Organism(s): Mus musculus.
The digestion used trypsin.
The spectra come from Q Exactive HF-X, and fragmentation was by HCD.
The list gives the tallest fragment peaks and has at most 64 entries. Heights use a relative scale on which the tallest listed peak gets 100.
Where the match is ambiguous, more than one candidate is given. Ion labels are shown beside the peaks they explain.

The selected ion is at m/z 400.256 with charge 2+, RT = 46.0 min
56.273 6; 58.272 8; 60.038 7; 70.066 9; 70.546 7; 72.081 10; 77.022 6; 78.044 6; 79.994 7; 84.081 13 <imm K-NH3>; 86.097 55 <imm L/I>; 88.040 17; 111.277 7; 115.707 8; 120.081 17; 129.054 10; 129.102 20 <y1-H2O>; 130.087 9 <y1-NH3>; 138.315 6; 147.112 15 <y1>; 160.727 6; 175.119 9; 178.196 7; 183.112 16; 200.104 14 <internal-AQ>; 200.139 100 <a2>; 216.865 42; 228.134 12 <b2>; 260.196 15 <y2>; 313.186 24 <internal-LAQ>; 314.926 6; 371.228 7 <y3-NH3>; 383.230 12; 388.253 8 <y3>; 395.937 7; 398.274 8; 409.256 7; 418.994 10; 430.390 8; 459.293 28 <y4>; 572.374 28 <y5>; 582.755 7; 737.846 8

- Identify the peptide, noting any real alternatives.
  NLLAQIK (very strong)

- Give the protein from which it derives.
  Histone acetyltransferase KAT2A (Kat2a, Q9JHD2), residues 732 to 738.

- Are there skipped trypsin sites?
  No missed sites.

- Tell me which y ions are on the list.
  y1, y2, y3, y4 and y5.

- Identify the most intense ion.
  That's a2 at m/z 200.139, in other words the first 2 residues (NL), charge 1+, minus CO.